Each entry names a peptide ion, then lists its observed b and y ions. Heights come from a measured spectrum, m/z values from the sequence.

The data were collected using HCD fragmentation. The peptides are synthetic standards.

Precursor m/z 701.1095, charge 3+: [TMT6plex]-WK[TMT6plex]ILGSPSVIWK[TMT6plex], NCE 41
376.2757 689 y1
387.2574 360 b2++
387.7574 80 y4++
416.2495 140 b1
443.7994 380 b3++
500.3414 290 b4++
528.8521 340 b5++
562.3550 999 y2
572.3682 430 b6++
620.8945 20 b7++
664.4105 609 b8++
664.9106 280 y10++
675.4391 490 y3
713.9448 160 b9++
770.4868 60 b10++
773.5074 190 b2
774.5075 170 y4
843.5396 80 y11++
861.5396 130 y5
886.5915 140 b3
958.5923 320 y6
999.6755 90 b4
1045.6244 50 y7
1056.6970 100 b5
1102.6458 160 y8
1143.7290 140 b6
1215.7299 80 y9
1327.8138 60 b8
1328.8140 80 y10
1426.8822 50 b9
1539.9663 30 b10

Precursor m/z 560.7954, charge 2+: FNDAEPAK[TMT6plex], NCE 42
262.1186 190 b2
376.2757 450 y1
377.1456 340 b3
447.3128 200 y2
448.1827 20 b4
544.3656 999 y3
673.4082 70 y4
744.4453 40 y5
859.4723 30 y6

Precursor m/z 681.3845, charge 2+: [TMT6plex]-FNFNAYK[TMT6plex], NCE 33
376.2757 999 y1
377.2386 749 b1
491.2816 689 b2
539.3391 539 y2
610.3762 709 y3
638.3500 340 b3
724.4191 659 y4
752.3929 440 b4
823.4300 440 b5
871.4875 360 y5
985.5305 709 y6
986.4933 519 b6

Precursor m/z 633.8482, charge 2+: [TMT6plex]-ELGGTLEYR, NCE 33
175.1190 539 y1
338.1823 999 y2
359.2128 539 b1
467.2249 20 y3
472.2969 210 b2
529.3184 80 b3
580.3090 40 y4
586.3398 70 b4
687.3875 350 b5
738.3781 60 y6
795.3995 230 y7
800.4716 250 b6
908.4836 300 y8
929.5141 759 b7
1092.5775 130 b8

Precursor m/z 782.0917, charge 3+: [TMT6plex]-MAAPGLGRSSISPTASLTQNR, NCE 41
175.1190 579 y1
289.1619 80 y2
361.2107 629 b1
417.2205 100 y3
432.2478 789 b2
492.2865 100 b8++
503.2849 999 b3
518.2681 230 y4
579.3185 100 b10++
631.3522 120 y5
635.8606 110 b11++
657.3591 470 b5
679.3766 370 b12++
718.3842 190 y6
770.4432 170 b6
778.4268 250 b14++
789.4213 200 y7
813.9454 220 b15++
827.4647 170 b7
857.4614 330 b16++
890.4690 210 y8
914.0034 80 b17++
921.4951 300 y18++
957.0136 100 y19++
987.5218 470 y9
992.5322 190 y20++
1074.5538 380 y10
1085.5780 160 b20++
1187.6378 150 y11
1274.6699 120 y12

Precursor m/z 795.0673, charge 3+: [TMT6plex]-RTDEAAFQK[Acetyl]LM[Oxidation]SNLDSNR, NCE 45
175.1190 360 y1
289.1619 100 y2
301.6766 679 b3++
366.1979 420 b4++
376.1939 999 y3
386.2713 160 b1
401.7165 200 b5++
437.2350 260 b6++
487.3190 50 b2
491.2209 180 y4
510.7692 100 b7++
574.7985 70 b8++
602.3459 470 b3
604.3049 90 y5
718.3478 130 y6
731.3885 240 b4
802.4257 190 b5
805.3799 200 y7
873.4628 280 b6
1020.5312 120 b7
1148.5897 160 b8

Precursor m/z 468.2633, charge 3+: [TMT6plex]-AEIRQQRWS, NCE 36
106.0499 40 y1
292.1292 30 y2
301.2073 260 b1
350.2212 130 b4++
414.2505 50 b5++
430.2499 999 b2
448.2303 70 y3
478.2798 170 b6++
487.2700 599 y7++
543.3340 160 b3
551.7913 50 y8++
556.3303 30 b7++
576.2889 150 y4
699.4351 30 b4
704.3475 230 y5

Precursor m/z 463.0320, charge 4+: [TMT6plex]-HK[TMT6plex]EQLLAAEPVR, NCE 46
175.1190 450 y1
184.1182 200 b1++
186.1237 40 y3++
242.1672 10 b2+++
274.1874 70 y2
285.1814 90 b3+++
327.8676 150 b4+++
362.7471 390 b2++
367.2291 170 b1
371.2401 569 y3
427.2684 939 b3++
491.2977 999 b4++
500.2827 100 y4
547.8398 220 b5++
571.3198 210 y5
604.3818 60 b6++
642.3569 350 y6
755.4410 70 y7
868.5251 10 y8
981.5882 10 b4

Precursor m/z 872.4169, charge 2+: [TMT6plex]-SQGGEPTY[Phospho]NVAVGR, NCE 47
175.1190 549 y1
232.1404 420 y2
317.2022 480 b1
331.2088 190 y3
402.2459 320 y4
445.2608 270 b2
501.3144 140 y5
502.2823 210 b3
559.3038 330 b4
615.3573 70 y6
688.3463 999 b5
785.3991 60 b6
886.4468 160 b7
1056.4874 110 y9
1129.4764 10 b8
1243.5194 50 b9
1299.5729 20 y12

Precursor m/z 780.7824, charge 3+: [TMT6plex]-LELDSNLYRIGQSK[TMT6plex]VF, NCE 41
166.0863 110 y1
343.2543 659 b1
472.2969 879 b2
585.3809 260 b3
622.4125 170 y3
667.3693 180 b9++
700.4079 999 b4
709.4446 340 y4
720.4323 90 y10++
787.4399 340 b5
820.9697 909 y12++
837.5032 90 y5
878.4832 80 y13++
894.5247 569 y6
901.4828 819 b6
935.0252 120 y14++
999.5465 170 y15++
1007.6087 400 y7
1014.5669 310 b7
1177.6302 100 b8

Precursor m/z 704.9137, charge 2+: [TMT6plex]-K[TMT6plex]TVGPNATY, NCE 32
182.0812 50 y1
283.1288 80 y2
422.7865 220 b4++
471.3128 60 b5++
528.3343 999 b6++
563.8528 979 b7++
565.2617 50 y5
587.4281 170 b1
614.3767 779 b8++
622.2831 60 y6
688.4758 140 b2
721.3515 20 y7
787.5442 220 b3
822.3992 20 y8
844.5657 210 b4
1055.6614 130 b6
1126.6985 110 b7
1227.7461 10 b8

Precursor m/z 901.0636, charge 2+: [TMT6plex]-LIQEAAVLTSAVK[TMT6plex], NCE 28
343.2543 749 b1
376.2757 999 y1
456.3383 819 b2
475.3441 370 y2
546.3813 270 y3
584.3969 370 b3
633.4133 350 y4
713.4395 450 b4
734.4610 490 y5
784.4766 360 b5
847.5450 599 y6
855.5137 430 b6
946.6135 260 y7
954.5822 480 b7
1017.6506 210 y8
1067.6663 250 b8
1088.6876 210 y9
1168.7139 110 b9
1217.7302 130 y10
1255.7460 30 b10
1326.7831 30 b11
1345.7888 200 y11
1425.8514 110 b12
1458.8729 120 y12

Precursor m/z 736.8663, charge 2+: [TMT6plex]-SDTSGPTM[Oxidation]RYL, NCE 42
132.1019 20 y1
295.1652 170 y2
317.2022 230 b1
432.2292 999 b2
451.2664 170 y3
470.7315 40 y8++
533.2769 290 b3
620.3089 410 b4
677.3303 919 b5
774.3831 60 b6
875.4308 240 b7
940.4557 40 y8